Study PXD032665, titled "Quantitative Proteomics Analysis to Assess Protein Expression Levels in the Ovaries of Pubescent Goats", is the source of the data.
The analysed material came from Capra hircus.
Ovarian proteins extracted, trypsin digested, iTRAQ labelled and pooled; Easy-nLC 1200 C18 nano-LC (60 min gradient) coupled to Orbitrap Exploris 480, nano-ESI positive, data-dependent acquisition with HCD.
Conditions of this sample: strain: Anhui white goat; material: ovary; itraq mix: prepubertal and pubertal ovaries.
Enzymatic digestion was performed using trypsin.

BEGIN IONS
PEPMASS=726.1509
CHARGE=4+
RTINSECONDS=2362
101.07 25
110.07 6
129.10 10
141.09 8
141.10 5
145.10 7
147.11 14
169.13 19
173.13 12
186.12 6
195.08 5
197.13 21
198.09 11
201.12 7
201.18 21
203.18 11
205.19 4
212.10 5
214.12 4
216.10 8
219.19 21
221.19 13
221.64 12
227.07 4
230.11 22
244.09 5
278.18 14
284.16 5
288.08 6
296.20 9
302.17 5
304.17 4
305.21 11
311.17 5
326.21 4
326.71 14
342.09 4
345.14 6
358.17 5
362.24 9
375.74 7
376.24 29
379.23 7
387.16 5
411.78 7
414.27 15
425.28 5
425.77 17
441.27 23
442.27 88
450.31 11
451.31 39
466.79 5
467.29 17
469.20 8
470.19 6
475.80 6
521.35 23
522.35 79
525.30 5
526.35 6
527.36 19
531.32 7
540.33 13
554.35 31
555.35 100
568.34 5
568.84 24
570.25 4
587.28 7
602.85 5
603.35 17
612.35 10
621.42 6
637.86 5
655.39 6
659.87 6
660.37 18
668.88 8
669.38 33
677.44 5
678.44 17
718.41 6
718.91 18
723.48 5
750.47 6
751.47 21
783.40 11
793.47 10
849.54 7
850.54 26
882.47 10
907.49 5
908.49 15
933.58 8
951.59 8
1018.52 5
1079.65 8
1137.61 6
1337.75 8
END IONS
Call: (itraq8)-HIPVVTQGSNVQSLTQDDGVAK(itraq8) - firm
Modifications: an iTRAQ 8-plex tag on the N-terminus and an iTRAQ 8-plex tag on K22; Elemental formula: C111[13C]14H209N35[15N]2O41; Theoretical neutral mass: 2900.5817 Da; Bonds covered: 18 of 21; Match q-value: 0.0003; Order not shown by the fragments: Q12-L14, T15-Q16
Peak identities:
101.07 immonium Q
110.07 immonium H
169.13 int(PV-CO)
173.13 int(VT-CO)
186.12 int(NV-CO)
197.13 int(PV)
198.09 int(QS-H2O)
201.12 int(VT)
212.10 int(TQ-H2O)
214.12 int(NV)
216.10 int(QS)
221.64 b1^2
230.11 int(TQ)
244.09 int(QD)
278.18 b2^2
284.16 int(SLT-H2O)
288.08 int(DDG)
296.20 int(PVV)
302.17 int(SLT)
326.71 b3^2
345.14 int(TQD)
358.17 int(GSNV)
376.24 b4^2
387.16 int(QGSN)
414.27 a1
425.77 b5^2
442.27 b1
451.31 y1
467.29 b6-H2O^2
522.35 y2
525.30 int(PVVTQ)
527.36 a2
531.32 b7-H2O^2
540.33 b7^2
555.35 b2
568.84 b8^2
603.35 b9-H2O^2
612.35 b9^2
621.42 y3
660.37 b10-H2O^2
669.38 b10^2
678.44 y4
718.91 b11^2
723.48 a4
751.47 b4
793.47 y5
850.54 b5
908.49 y6
933.58 b6-H2O
951.59 b6
1079.65 b7
1137.61 y8
1337.75 b10